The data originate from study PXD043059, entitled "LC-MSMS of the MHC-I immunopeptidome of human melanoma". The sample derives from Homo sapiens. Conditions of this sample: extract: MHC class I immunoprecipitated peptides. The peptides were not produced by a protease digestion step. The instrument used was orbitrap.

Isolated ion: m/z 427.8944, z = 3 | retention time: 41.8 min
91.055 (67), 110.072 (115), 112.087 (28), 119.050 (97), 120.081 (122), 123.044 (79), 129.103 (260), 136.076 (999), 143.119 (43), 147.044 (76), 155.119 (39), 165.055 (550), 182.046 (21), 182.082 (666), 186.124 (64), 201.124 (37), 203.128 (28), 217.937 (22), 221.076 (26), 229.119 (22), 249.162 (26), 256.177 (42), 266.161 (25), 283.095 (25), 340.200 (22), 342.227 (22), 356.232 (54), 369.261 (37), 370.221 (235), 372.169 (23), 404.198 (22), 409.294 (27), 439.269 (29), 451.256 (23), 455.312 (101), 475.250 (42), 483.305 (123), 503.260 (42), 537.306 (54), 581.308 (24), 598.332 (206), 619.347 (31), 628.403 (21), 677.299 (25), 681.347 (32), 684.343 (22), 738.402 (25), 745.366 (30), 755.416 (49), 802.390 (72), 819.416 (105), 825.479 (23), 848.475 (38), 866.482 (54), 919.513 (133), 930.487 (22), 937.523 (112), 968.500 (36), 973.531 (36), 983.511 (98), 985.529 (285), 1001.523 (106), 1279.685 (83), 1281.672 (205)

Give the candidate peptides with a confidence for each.
RVNLDM(+15.99)GKAVY
Certainty: 99%

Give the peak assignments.
mz,ion
112.087,R-NH3 immonium
136.076,Y immonium
182.082,y1
186.124,GK internal
201.124,LD-CO internal
229.119,LD internal
256.177,b2
342.227,a3
356.232,GKAV internal
370.221,b3
404.198,M(+15.99)GKA internal
455.312,a4
483.305,b4
537.306,y5
581.308,b5-NH3
598.332,b5
684.343,y6
745.366,b6
802.390,b7
866.482,b8-CH4SO
930.487,b8
937.523,b9-CH4SO
973.531,a9
983.511,b9-H2O
1001.523,b9
1281.672,prec

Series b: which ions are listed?
b2, b3, b4, b5, b6, b7, b8 and b9.